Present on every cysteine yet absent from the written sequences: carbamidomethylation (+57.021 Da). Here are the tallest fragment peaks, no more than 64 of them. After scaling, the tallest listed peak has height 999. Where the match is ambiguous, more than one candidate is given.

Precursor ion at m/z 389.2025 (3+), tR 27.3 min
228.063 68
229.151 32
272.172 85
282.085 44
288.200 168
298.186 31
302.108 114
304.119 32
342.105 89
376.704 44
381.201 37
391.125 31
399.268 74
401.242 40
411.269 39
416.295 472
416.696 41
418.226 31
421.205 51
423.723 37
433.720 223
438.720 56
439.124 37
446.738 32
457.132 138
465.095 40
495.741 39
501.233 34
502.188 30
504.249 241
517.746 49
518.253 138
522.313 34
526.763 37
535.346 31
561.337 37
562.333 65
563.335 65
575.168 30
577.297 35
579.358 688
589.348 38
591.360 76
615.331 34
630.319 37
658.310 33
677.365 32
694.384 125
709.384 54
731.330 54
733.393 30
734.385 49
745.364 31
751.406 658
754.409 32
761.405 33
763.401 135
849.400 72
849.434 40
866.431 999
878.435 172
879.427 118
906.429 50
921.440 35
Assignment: LWDGDYKLR
P(correct): 0.99
Modified residues: none | Precursor mass error: -6.1 ppm | Bond coverage: 7 of 8 | Protein's organism: Mycobacterium phage
Explained peaks: 272.172 = a2, 288.200 = y2, 399.268 = y3-NH3, 416.295 = y3, 433.720 = y7++, 526.763 = y8++, 562.333 = y4-NH3, 579.358 = y4, 694.384 = y5, 733.393 = y6-H2O, 734.385 = y6-NH3, 751.406 = y6, 849.400 = y7-NH3, 866.431 = y7

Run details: The sample originates from Mycobacterium phage Bxb1. Pelleted phage particles lysed in 5% SDS/TEAB, S-trap trypsin digestion, desalting; nanoElute 2 with Aurora C18 column, 60 min gradient, timsTOF Pro 2 DDA-PASEF. The sample: material: purified phage particles; extract: SDS lysate, S-trap tryptic digest. Proteins were proteolysed with trypsin. Spectra from timsTOF Pro 2.